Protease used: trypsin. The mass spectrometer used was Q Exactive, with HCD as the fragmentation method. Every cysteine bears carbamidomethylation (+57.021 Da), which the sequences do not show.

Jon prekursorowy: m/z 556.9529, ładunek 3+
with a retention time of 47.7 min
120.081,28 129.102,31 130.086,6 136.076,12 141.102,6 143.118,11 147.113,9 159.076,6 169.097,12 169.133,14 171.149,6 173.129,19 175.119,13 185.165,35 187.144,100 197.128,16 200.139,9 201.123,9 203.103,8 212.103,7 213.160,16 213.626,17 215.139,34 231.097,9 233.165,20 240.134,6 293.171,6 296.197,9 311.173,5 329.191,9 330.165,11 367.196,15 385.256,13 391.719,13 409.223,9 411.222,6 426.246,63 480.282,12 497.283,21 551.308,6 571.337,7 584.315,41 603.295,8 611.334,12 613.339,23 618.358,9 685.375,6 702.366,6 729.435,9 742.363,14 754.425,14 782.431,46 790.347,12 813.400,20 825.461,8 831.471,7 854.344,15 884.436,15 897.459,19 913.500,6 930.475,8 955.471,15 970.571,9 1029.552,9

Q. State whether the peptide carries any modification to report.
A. No, there is none to report.

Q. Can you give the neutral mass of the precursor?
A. 1667.837 Da, from (m/z − 1.00728) × 3.

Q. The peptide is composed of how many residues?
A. The peptide has 16 residues.

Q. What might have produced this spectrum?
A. LVSANTQAAAMMIGYK
Match probability: 0.99
Runners-up: -

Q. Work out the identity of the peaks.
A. 129.102 y1-H2O, 130.086 y1-NH3, 136.076 imm Y, 147.113 y1, 185.165 a2, 213.160 b2, 367.196 y3, 480.282 y4, 742.363 y6, 813.400 y7, 884.436 y8, 955.471 y9

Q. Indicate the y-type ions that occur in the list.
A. y1, y3, y4, y6, y7, y8 and y9.

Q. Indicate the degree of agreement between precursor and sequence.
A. Taking 556.9531 as the calculated m/z, the error equals -0.4 ppm.

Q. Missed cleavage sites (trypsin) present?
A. None.

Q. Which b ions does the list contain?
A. b2.